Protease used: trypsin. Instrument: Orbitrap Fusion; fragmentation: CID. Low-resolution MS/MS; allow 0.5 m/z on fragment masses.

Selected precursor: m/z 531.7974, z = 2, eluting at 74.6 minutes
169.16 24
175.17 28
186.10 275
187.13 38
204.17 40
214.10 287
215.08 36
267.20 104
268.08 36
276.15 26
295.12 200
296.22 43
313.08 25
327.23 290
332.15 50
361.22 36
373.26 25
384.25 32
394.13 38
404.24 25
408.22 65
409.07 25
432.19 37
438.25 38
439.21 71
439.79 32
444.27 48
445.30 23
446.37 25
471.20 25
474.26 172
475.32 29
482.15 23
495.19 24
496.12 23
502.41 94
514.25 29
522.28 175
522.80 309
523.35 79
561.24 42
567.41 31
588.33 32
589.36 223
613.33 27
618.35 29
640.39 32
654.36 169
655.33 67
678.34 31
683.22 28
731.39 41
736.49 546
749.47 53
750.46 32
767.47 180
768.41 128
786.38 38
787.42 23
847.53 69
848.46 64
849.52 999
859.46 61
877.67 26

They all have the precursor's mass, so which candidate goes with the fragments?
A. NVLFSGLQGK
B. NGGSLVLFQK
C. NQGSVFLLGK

A, NVLFSGLQGK. Matched b and y ions: 15 for A, 1 for B and 2 for C.

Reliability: very high, 99%
Interpreted peaks: [(186.10, "a2 or y2-H2O"), (204.17, "y2"), (214.10, "b2"), (295.12, "y6^2+"), (327.23, "b3"), (332.15, "y3"), (445.30, "y4"), (446.37, "a4"), (474.26, "b4"), (475.32, "b4 isotope"), (502.41, "y5"), (522.80, "precursor-H2O^2+"), (561.24, "b5"), (589.36, "y6"), (618.35, "b6"), (731.39, "b7"), (736.49, "y7"), (849.52, "y8"), (859.46, "b8")]